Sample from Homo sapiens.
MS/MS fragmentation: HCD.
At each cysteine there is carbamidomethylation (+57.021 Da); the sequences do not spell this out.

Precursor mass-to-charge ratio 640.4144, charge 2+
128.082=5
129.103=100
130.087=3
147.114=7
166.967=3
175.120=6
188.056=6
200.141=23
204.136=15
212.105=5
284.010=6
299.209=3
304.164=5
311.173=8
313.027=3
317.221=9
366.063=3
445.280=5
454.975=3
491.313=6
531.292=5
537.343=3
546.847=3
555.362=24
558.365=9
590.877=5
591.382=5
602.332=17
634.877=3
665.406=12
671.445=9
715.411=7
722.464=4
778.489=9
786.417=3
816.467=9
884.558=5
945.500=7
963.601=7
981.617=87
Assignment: VAKPNVILQIGK
Assignment confidence: very strong
Modified residues: none
Elemental formula: C59H106N16O15
Calculated mass: 1278.8024 Da
Intensity explained: 78%
Backbone bonds with an ion: 10 of 11
Organism: Homo sapiens
Observed mass: 1278.814 Da
Order taken from the database: N5-V6
Annotation:
128.082=5 "none"
129.103=100 "y1-H2O"
130.087=3 "y1-NH3"
147.114=7 "y1"
166.967=3 "none"
175.120=6 "none"
188.056=6 "none"
200.141=23 "internal AK"
204.136=15 "y2"
212.105=5 "internal PN"
284.010=6 "none"
299.209=3 "b3"
304.164=5 "none"
311.173=8 "internal PNV"
313.027=3 "none"
317.221=9 "y3"
366.063=3 "none"
445.280=5 "y4"
454.975=3 "none"
491.313=6 "y9++"
531.292=5 "none"
537.343=3 "internal PNVIL"
546.847=3 "y10-NH3++"
555.362=24 "y10++"
558.365=9 "y5"
590.877=5 "y11++"
591.382=5 "y11++ M+1"
602.332=17 "none"
634.877=3 "none"
665.406=12 "internal PNVILQ"
671.445=9 "y6"
715.411=7 "none"
722.464=4 "b7"
778.489=9 "none"
786.417=3 "none"
816.467=9 "none"
884.558=5 "y8"
945.500=7 "none"
963.601=7 "b9"
981.617=87 "y9"